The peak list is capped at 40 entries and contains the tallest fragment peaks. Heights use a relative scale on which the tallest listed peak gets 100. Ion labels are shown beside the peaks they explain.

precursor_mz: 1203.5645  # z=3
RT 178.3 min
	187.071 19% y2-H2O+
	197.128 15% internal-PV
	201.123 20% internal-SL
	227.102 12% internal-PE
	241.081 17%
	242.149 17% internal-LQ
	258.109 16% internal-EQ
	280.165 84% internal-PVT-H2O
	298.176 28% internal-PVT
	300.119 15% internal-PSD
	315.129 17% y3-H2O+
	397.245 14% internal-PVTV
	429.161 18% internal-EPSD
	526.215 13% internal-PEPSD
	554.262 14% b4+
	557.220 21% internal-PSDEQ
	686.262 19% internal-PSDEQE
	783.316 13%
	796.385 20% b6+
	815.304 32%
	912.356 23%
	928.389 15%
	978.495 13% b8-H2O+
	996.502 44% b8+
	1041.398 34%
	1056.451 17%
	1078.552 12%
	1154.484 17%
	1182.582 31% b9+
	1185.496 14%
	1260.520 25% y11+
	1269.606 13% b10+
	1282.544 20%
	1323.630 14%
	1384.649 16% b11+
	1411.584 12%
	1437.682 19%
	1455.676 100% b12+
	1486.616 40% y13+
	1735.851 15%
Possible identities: {"KFYDLESLWSDAPVTVVTAPEPSDEQEELQEG": "probable, 90%"}
Formula: C160H238N36O59 | Mass error: -0.4 ppm | Matched intensity: 70% | Bond coverage: 9 of 31 | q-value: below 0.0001 | Protein's organism: Chlorobaculum tepidum | Measured neutral mass: 3607.672 Da | Order taken from the database: K1-D4, L5-E6, S7-L8, P13-A19, P20-E21, P22-G32

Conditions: The analysed material came from Chlorobaculum tepidum TLS. Recorded for this sample: material: whole cell lysate; time: 20 hours post incubation. Digest: trypsin. Tandem mass spectra were obtained by HCD.